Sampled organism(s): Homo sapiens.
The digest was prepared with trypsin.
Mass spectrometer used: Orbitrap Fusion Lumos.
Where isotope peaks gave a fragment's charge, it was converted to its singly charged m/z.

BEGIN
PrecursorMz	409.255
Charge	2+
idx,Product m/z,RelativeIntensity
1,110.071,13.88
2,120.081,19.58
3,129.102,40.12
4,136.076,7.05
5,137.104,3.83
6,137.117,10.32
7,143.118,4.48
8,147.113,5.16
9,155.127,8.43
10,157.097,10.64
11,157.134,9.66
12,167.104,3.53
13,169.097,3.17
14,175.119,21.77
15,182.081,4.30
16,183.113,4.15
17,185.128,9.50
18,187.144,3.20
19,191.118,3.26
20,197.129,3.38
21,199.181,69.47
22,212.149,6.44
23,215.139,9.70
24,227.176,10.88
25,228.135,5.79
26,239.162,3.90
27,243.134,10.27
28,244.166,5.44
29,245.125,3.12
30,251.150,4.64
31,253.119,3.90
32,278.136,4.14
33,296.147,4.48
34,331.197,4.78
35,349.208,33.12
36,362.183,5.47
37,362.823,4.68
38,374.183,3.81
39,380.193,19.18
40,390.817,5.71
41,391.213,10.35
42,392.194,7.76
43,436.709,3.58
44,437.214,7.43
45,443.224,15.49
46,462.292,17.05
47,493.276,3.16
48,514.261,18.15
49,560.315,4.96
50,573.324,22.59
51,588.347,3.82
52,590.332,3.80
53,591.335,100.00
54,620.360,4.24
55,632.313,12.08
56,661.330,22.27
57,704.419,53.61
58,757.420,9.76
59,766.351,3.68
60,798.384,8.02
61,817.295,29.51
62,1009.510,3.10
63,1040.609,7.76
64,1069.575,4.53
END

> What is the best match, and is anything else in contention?
LIEIHGK[Label:13C(6)15N(2)], 99%

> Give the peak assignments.
155.127 y1+ | 212.149 y2+ | 349.208 y3+ | 462.292 y4+ | 591.335 y5+ | 704.419 y6+ | 227.176 b2+ | 137.117 y1-H2O+ | 331.197 y3-H2O+ | 573.324 y5-H2O+ | 588.347 b5-H2O+ | 199.181 a2+ | 215.139 int IE-CO | 243.134 int IE | 251.150 int IH | 362.183 int EIH-H2O | 380.193 int EIH | 437.214 int EIHG | 493.276 int IEIH | 110.071 H immonium

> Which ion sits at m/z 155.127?
The peak at m/z 155.127 comes from y1+, that is, the last residue (K), charge 1+.

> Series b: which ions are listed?
b2.

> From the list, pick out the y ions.
y1, y2, y3, y4, y5 and y6.